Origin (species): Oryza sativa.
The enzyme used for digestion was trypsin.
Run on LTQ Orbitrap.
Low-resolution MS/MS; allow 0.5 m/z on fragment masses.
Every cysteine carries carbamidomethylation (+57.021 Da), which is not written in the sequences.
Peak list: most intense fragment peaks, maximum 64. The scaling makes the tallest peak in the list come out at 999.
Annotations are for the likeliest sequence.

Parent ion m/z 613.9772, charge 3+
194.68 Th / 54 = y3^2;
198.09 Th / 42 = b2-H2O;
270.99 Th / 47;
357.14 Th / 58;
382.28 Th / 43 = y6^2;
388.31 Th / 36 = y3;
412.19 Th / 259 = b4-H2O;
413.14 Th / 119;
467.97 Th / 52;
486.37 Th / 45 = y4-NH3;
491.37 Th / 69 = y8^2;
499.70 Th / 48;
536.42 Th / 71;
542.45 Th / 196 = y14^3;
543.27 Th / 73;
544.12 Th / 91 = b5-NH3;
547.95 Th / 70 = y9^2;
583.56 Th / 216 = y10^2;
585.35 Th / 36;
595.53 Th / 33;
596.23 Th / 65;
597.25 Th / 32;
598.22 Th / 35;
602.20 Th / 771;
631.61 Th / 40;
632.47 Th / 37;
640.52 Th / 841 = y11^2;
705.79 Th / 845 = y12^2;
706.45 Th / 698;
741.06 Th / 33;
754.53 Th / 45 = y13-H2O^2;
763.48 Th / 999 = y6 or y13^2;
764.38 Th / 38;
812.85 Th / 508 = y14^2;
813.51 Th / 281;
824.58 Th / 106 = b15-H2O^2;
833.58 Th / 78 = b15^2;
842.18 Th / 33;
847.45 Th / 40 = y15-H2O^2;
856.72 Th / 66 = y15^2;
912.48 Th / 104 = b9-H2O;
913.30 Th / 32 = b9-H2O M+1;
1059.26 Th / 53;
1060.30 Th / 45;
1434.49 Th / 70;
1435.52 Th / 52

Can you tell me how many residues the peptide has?
Number of residues: 16.

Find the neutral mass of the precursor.
Mass (neutral) 1838.910 Da, computed as (m/z − 1.00728) × 3.

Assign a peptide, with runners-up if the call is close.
{"QSVDMNAIAFLFDGRR": 0.99}